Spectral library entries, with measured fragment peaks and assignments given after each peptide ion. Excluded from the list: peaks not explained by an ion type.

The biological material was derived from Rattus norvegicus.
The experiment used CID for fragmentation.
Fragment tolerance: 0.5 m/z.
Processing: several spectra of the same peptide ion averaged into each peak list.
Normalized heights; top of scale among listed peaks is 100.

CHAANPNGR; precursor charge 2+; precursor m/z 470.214
175.20 (5) (y1)
241.10 (57) (b2)
294.10 (6) (b3-18)
312.10 (30) (b3)
383.20 (13) (b4)
384.30 (3) (b4 isotope)
443.30 (35) (y4)
444.20 (8) (y4 isotope)
461.60 (60) (prec-18^2)
480.20 (3) (b5-17)
497.20 (18) (b5)
498.30 (3) (b5 isotope)
557.30 (27) (y5)
558.30 (5) (y5 isotope)
628.40 (50) (y6)
629.50 (10) (y6 isotope)
682.30 (10) (y7-17)
699.30 (100) (y7)
700.40 (27) (y7 isotope)
Est. probability: 99%

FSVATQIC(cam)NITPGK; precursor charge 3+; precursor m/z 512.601
301.20 (76) (y3)
374.20 (11) (b7^2)
395.30 (19) (y7^2)
402.30 (59) (y4)
403.20 (22) (y4 isotope)
405.30 (10) (b4)
451.80 (27) (y8^2)
454.30 (11) (b8^2)
566.40 (14) (y10^2)
567.80 (69) (b10^2)
601.90 (13) (y11^2)
609.50 (31) (b11-18^2)
616.40 (15) (b6-18)
618.40 (100) (b11^2)
629.40 (26) (y6)
634.40 (21) (b6)
642.50 (8) (y12-18^2)
651.40 (11) (y12^2)
747.40 (10) (b7)
789.50 (20) (y7)
Est. probability: 99%

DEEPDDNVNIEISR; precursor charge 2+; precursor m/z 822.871
262.20 (4) (y2)
374.10 (5) (b3)
375.30 (6) (y3)
504.30 (31) (y4)
505.40 (5) (y4 isotope)
617.40 (6) (y5)
636.50 (100) (y11^2)
701.00 (20) (b6 or y12^2)
731.40 (20) (y6)
732.40 (6) (y6 isotope)
798.20 (3) (b7-17)
897.20 (4) (b8-17)
914.30 (6) (b8)
915.20 (2) (b8 isotope)
944.40 (7) (y8)
945.50 (4) (y8 isotope)
1028.20 (2) (b9)
1059.40 (4) (y9)
1123.40 (3) (b10-18)
1124.40 (7) (b10-17)
1125.30 (3) (b10-17 isotope)
1141.30 (15) (b10)
1142.40 (7) (b10 isotope)
1270.50 (4) (b11)
1271.50 (34) (y11)
1272.60 (17) (y11 isotope)
Est. probability: 99%

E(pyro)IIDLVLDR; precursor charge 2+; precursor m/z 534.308
175.10 (3) (y1)
290.20 (20) (y2)
338.20 (3) (b3)
385.30 (2) (y3-18)
403.20 (97) (y3)
404.30 (2) (y3 isotope)
413.20 (2) (y7-18^2)
422.20 (8) (y7^2)
453.10 (9) (b4)
502.30 (38) (y4)
503.30 (1) (y4 isotope)
525.50 (4) (prec-18^2)
566.10 (29) (b5)
567.10 (1) (b5 isotope)
665.20 (100) (b6)
666.20 (3) (b6 isotope)
730.50 (13) (y6)
778.20 (25) (b7)
Est. probability: 99%